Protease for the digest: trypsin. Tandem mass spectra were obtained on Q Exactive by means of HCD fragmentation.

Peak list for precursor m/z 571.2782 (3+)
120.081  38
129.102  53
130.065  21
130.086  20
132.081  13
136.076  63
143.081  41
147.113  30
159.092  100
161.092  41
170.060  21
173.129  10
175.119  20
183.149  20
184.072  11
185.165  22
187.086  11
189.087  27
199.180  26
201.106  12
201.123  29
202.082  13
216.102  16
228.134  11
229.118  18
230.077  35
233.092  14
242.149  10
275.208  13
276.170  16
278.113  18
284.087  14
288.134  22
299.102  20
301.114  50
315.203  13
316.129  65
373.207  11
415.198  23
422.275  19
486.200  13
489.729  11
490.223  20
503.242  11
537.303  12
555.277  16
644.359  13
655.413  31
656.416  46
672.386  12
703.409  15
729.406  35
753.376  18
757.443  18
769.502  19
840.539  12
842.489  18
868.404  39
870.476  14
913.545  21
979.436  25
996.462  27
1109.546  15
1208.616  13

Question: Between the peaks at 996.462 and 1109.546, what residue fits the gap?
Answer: gap=113.084; residue=leucine or isoleucine (L/I); residue mass=113.084

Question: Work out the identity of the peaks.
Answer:
mz,ion
159.092,W immonium
129.102,y_1-H2O
161.092,a_2
868.404,y_7
120.081,F immonium
147.113,y_1
189.087,b_2
996.462,y_8
979.436,y_8-NH3
415.198,int. WEV
130.086,y_1-NH3
490.223,y_8-NH3++
422.275,y_3
753.376,y_6
555.277,y_9++
1109.546,y_9
275.208,y_2
486.200,b_4-H2O
1208.616,y_10
537.303,y_4
489.729,y_8-H2O++

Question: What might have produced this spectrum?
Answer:
  STWEVIQDSEDFKK | 0.99

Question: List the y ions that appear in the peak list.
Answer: y1, y2, y3, y4, y6, y7, y8, y9 and y10.